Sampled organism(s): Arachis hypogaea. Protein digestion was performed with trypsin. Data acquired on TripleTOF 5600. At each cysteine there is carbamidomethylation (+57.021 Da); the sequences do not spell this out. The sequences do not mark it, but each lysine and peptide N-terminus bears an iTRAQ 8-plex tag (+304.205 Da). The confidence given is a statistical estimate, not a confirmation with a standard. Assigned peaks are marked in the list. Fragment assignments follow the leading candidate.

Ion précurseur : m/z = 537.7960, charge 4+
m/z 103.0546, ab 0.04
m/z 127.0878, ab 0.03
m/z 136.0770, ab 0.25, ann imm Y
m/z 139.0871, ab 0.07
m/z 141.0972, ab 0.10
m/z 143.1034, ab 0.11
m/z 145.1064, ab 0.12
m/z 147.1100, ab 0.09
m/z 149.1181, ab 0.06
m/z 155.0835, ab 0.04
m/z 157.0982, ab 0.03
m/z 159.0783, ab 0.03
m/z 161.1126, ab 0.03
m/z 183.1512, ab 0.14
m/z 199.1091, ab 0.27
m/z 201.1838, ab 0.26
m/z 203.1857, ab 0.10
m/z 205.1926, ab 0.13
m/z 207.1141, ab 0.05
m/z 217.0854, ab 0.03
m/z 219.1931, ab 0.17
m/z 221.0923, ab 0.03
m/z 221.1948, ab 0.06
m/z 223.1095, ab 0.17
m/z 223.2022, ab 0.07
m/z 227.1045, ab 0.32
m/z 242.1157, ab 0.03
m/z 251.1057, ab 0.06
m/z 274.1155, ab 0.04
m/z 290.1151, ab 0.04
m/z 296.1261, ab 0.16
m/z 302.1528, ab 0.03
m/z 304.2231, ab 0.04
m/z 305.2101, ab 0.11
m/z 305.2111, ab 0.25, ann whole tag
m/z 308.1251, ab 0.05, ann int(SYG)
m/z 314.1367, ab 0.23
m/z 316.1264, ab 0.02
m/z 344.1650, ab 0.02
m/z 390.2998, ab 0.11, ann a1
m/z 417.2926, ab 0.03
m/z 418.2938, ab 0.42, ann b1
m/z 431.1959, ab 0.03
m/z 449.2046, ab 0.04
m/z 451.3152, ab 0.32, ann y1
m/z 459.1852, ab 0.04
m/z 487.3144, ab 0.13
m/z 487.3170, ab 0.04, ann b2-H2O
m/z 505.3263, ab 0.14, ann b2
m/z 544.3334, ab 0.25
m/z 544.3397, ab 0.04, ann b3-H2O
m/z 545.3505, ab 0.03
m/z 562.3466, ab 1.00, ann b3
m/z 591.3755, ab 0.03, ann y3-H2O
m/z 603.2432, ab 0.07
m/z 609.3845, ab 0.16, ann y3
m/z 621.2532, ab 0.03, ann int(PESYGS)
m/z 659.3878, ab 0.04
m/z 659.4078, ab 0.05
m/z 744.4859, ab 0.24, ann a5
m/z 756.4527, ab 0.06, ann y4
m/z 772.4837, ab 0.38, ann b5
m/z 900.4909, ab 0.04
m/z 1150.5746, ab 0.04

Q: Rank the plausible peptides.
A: ISGPIPESYGSFASK
Conf.: 0.99

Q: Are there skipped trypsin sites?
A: None were missed.

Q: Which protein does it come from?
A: Leucine-rich repeat-containing N-terminal plant-type domain-containing protein (Ahy_A03g010486, A0A445DM99), residues 186 to 200.

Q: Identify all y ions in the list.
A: y1, y3 and y4.